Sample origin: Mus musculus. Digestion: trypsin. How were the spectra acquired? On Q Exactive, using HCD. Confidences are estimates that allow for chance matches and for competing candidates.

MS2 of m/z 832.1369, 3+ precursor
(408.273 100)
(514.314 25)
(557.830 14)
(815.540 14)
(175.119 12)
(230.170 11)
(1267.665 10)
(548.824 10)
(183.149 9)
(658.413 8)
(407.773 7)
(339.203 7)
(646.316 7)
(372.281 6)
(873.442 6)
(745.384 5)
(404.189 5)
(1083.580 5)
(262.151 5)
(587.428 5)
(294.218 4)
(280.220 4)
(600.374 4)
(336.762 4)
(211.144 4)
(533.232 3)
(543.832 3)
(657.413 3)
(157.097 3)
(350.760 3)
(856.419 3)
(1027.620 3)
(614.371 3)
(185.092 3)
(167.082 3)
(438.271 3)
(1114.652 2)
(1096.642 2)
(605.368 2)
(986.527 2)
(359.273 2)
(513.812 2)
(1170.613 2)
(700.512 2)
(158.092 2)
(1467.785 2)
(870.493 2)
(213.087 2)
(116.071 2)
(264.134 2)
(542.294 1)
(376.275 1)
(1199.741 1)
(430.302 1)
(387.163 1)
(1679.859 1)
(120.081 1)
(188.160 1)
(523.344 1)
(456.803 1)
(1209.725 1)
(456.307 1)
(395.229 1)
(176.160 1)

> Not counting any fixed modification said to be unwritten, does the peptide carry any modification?
Yes. Reportable: a TMT 6/10/11-plex tag on the N-terminus and a TMT 6/10/11-plex tag on K1.

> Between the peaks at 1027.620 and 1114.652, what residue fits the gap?
It works out to 87.032, which fits serine (S) (residue mass 87.032).

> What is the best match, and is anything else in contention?
[TMT6plex]-K[TMT6plex]LDPDSIPSPIQVIENDR (0.99)

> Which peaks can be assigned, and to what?
408.273 = b3++, 514.314 = b5++, 557.830 = b6++, 815.540 = b3, 175.119 = y1, 230.170 = tag ion, 1267.665 = y11, 548.824 = b6-H2O++, 183.149 = internal IP-CO, 339.203 = internal PIQ, 646.316 = y5, 873.442 = y7, 745.384 = y6, 404.189 = y3, 1083.580 = y9, 587.428 = b1, 294.218 = b1++, 211.144 = internal IP, 533.232 = y4, 157.097 = internal PS-CO, 350.760 = b2++, 856.419 = y7-NH3, 1027.620 = b5, 614.371 = b7++, 185.092 = internal PS, 167.082 = internal PS-H2O, 438.271 = internal PIQV, 1114.652 = b6, 1096.642 = b6-H2O, 605.368 = b7-H2O++, 986.527 = y8, 1170.613 = y10, 700.512 = b2, 158.092 = y1-NH3, 1467.785 = y13, 213.087 = internal DP, 542.294 = y9++, 387.163 = y3-NH3, 1679.859 = y15, 456.803 = b4++, 1209.725 = b7-H2O, 395.229 = internal IPSP

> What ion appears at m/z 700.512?
m/z 700.512 = b2; the first 2 residues (KL), charge 1+.

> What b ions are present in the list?
b1, b2, b3, b4, b5, b6 and b7.

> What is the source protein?
SEC24 homolog D, COPII coat complex component (Sec24d, Q6NXL1), residues 258 to 275.

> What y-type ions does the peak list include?
y1, y3, y4, y5, y6, y7, y8, y9, y10, y11, y13 and y15.